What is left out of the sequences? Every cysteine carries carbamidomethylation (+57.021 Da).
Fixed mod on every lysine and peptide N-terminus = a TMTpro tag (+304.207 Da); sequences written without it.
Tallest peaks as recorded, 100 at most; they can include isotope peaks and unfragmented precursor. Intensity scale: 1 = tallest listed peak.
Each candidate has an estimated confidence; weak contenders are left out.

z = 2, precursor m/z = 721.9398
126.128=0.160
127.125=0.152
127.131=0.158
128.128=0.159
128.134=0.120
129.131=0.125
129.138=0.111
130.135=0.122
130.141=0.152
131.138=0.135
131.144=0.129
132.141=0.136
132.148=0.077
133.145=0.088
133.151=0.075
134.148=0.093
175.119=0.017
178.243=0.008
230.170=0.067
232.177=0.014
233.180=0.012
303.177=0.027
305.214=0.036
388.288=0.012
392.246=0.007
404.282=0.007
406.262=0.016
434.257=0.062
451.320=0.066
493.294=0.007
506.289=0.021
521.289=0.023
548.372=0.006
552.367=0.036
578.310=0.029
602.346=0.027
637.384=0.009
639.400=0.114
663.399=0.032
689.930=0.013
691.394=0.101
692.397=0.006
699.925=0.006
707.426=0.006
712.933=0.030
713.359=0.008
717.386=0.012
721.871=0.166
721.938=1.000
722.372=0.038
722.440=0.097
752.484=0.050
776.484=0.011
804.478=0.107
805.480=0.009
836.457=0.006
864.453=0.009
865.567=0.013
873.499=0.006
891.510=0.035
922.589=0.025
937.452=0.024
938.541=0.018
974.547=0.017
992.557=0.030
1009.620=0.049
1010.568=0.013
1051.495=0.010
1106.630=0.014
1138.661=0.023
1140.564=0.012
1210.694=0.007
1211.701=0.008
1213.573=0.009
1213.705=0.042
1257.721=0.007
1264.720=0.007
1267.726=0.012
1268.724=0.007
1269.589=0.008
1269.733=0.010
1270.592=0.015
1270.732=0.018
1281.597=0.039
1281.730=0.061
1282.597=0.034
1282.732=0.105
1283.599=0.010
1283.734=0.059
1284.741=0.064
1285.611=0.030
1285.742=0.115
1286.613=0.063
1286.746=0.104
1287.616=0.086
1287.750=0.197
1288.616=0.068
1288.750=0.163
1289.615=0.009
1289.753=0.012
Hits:
1) ESGLISTK	secure, 99%
Modified residues: only the fixed ones
Elemental formula: C51[13C]14H113N11[15N]4O20
Theoretical neutral mass: 1441.8637 Da
Mass error: +0.9 ppm
Matched intensity: 67%
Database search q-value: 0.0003
Order not shown by the fragments: none
Labelled peaks:
126.128 reporter ion
127.125 reporter ion
127.131 reporter ion
128.128 reporter ion
128.134 reporter ion
129.131 reporter ion
129.138 reporter ion
130.135 reporter ion
130.141 reporter ion
131.138 reporter ion
131.144 reporter ion
132.141 reporter ion
132.148 reporter ion
133.145 reporter ion
133.151 reporter ion
134.148 reporter ion
305.214 whole tag
406.262 a1
434.257 b1
451.320 y1
493.294 a2
521.289 b2
552.367 y2
578.310 b3
639.400 y3
663.399 a4
691.394 b4
692.397 b4 M+1
712.933 prec-H2O^2
721.938 prec^2
722.440 prec^2 M+1
752.484 y4
776.484 a5
804.478 b5
805.480 b5 M+1
865.567 y5
873.499 b6-H2O
891.510 b6
922.589 y6
974.547 b7-H2O
992.557 b7
1009.620 y7

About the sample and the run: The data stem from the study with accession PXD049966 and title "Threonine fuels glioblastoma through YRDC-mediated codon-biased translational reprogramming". The sample was sourced from Homo sapiens. Recorded for this sample: strain: GSC456; material: glioblastoma stem cells; health: glioblastoma; fraction: 04. The sample was digested using trypsin. Precursors were fragmented using HCD; instrument: Orbitrap Fusion Lumos.